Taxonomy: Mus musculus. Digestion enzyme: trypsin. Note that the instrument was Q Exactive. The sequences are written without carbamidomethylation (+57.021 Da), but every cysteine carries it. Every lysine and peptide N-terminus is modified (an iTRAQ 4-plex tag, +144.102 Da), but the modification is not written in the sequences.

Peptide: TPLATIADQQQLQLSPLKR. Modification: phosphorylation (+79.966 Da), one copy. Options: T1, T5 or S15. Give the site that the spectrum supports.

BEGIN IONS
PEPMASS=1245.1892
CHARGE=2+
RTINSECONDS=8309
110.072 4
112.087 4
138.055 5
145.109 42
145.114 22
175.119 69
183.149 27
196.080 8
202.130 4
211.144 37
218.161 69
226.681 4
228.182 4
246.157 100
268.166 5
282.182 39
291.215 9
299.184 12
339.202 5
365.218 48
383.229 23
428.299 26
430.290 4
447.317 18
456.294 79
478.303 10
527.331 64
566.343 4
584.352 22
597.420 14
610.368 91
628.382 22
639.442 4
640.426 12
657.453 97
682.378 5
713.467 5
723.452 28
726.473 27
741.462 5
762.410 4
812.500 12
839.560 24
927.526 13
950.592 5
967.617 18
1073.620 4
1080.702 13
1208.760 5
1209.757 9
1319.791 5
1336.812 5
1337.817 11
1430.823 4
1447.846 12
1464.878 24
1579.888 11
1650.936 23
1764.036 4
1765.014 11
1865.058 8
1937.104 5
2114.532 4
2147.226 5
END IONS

The modification is placed on S15, which gives TPLATIADQQQLQLS[Phospho]PLKR. b5 at 628.382, b7 at 812.500 and b8 at 927.526 can be explained by S15 but not by T5. Putting the modification on S15 matches b1 at 246.157, b3 at 456.294 and b4 at 527.331; putting it on T1 does not.

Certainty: 0.99
Peak identities: 112.087 = imm(R-NH3), 145.109 = tag ion, 175.119 = y1, 183.149 = int PL-CO, 211.144 = int PL, 218.161 = a1, 246.157 = b1, 282.182 = int PLA, 383.229 = int PLAT, 428.299 = a3, 430.290 = y2-NH3, 447.317 = y2, 456.294 = b3, 527.331 = b4, 610.368 = b5-H2O, 628.382 = b5, 639.442 = y4-H2O, 640.426 = y4-NH3, 657.453 = y4, 713.467 = a6, 723.452 = b6-H2O, 726.473 = y5-H3PO4, 741.462 = b6, 812.500 = b7, 839.560 = y6-H3PO4, 927.526 = b8, 967.617 = y7-H3PO4, 1073.620 = y18-H3PO4²⁺, 1080.702 = y8-H3PO4, 1208.760 = y9-H3PO4, 1336.812 = y10-H3PO4, 1464.878 = y11-H3PO4, 1650.936 = y13-H3PO4, 1764.036 = y14-H3PO4, 1865.058 = y15-H3PO4